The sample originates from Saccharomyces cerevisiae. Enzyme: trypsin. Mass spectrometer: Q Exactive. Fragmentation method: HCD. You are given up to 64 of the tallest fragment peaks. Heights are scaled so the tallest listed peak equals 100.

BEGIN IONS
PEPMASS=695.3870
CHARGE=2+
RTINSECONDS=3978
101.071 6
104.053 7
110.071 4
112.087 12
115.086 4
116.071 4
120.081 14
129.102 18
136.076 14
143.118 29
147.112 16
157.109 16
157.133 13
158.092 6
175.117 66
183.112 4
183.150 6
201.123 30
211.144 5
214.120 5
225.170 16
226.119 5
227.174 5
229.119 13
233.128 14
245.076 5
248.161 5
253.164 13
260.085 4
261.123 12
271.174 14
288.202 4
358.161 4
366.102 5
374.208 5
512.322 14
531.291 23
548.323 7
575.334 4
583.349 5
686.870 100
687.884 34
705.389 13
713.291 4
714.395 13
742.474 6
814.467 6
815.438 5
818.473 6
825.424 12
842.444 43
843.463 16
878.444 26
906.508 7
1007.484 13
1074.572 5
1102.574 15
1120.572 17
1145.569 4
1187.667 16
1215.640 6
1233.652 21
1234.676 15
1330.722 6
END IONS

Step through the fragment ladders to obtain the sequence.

Charge 2+ and m/z 695.3870 put the neutral mass of the precursor at 1388.759 Da.

y ions: C-terminus first, starting mass water plus a proton (19.018):
y1 175.117: +156.099 = R
y2 288.202: +113.085 = L/I
y4 548.323: +260.121 = a gap, perhaps L/I + M(+15.99), or P + Y
y ion 878.444: +330.121 = residues not identified by this step
y ion 1007.484: +129.040 = E
y ion 1120.572: +113.088 = L/I
y ion 1233.652: +113.080 = L/I
Difference between MH+ and the last y ion: 156.11 = R

Start at 1.007 (a proton) and follow the b series from the N-terminus:
b ion 512.322: +511.315 = residues not identified by this step
b ion 583.349: +71.027 = A
b ion 714.395: +131.046 = M
b ion 842.444: +128.049 = Q
b ion 1102.574: +260.130 = a gap, perhaps L/I + M(+15.99), or P + Y
b ion 1215.640: +113.066 = L/I
The whole peptide (MH+ - H2O) lies 156.12 above the last b ion, matching R

Sequence with mass gaps: RLLEAMQ(260.130 Da)LR. Mass does not tell L from I, so L stands for either.

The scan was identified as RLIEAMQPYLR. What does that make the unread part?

The gap of 260.130 is PY, calculated 260.116.
Total: 1388.760 Da calculated, 1388.759 Da from the precursor.

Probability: 99%
Fragment annotation:
ion	m/z
immonium Q	101.071
immonium M	104.053
immonium R-NH3	112.087
immonium Y	136.076
y1-H2O	157.109
y1-NH3	158.092
y1	175.117
internal QP	226.119
internal LI	227.174
internal PY-CO	233.128
b2-NH3	253.164
internal PY	261.123
y2-NH3	271.174
y2	288.202
b4	512.322
y4-NH3	531.291
y4	548.323
b5	583.349
p-NH3++	686.870
b6	714.395
b7-NH3	825.424
b7	842.444
y7	878.444
y8	1007.484
a9	1074.572
b9	1102.574
y9	1120.572
b10	1215.640
y10	1233.652